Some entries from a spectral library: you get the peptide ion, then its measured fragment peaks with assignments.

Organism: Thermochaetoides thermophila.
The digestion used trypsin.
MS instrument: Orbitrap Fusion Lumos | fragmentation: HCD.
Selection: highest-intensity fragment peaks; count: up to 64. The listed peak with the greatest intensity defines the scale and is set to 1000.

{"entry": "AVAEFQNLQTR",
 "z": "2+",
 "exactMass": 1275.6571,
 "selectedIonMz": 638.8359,
 "mass_to_charge": [197.128, 201.087, 231.113, 242.150, 245.164, 249.123, 259.108, 272.124, 273.160, 276.134, 276.166, 277.118, 300.155, 328.150, 330.144, 343.197, 348.155, 353.182, 356.193, 365.182, 371.193, 380.209, 386.215, 387.166, 387.198, 390.177, 404.225, 405.178, 419.192, 436.224, 445.230, 447.223, 453.743, 473.239, 476.214, 490.265, 517.309, 518.262, 535.773, 536.267, 544.778, 545.269, 553.782, 573.230, 590.256, 606.811, 614.325, 631.352, 703.340, 741.400, 742.384, 759.410, 770.378, 871.439, 888.471, 889.452, 906.478, 1017.509, 1018.498, 1035.520, 1071.518, 1088.547, 1089.531, 1106.556],
 "ab": [35, 240, 30, 270, 13, 24, 36, 25, 14, 93, 149, 13, 41, 29, 12, 70, 91, 15, 22, 14, 98, 14, 18, 23, 27, 24, 216, 11, 30, 13, 55, 13, 97, 20, 17, 21, 169, 19, 44, 24, 11, 15, 14, 16, 16, 12, 36, 504, 30, 33, 109, 614, 19, 19, 11, 70, 984, 54, 38, 529, 11, 48, 60, 1000],
 "ann": ["", "internal-AE", "", "b3", "", "internal-EF-CO", "internal-EF-H2O", "", "", "internal-FQ", "y2", "internal-EF", "internal-VAE", "", "internal-AEF-H2O", "a4", "internal-AEF", "b4-H2O", "internal-QNL", "", "b4", "y6++", "y3-H2O", "internal-EFQ-H2O", "y3-NH3", "internal-FQN", "y3", "internal-EFQ", "", "", "y7-NH3++", "internal-VAEF", "y7++", "", "internal-AEFQ", "a5", "y4", "b5", "", "", "y9-H2O++", "y9-NH3++", "y9++", "", "", "", "y5-NH3", "y5", "", "y6-H2O", "y6-NH3", "y6", "", "", "y7-H2O", "y7-NH3", "y7", "y8-H2O", "y8-NH3", "y8", "", "y9-H2O", "y9-NH3", "y9"]}
Probability: 99%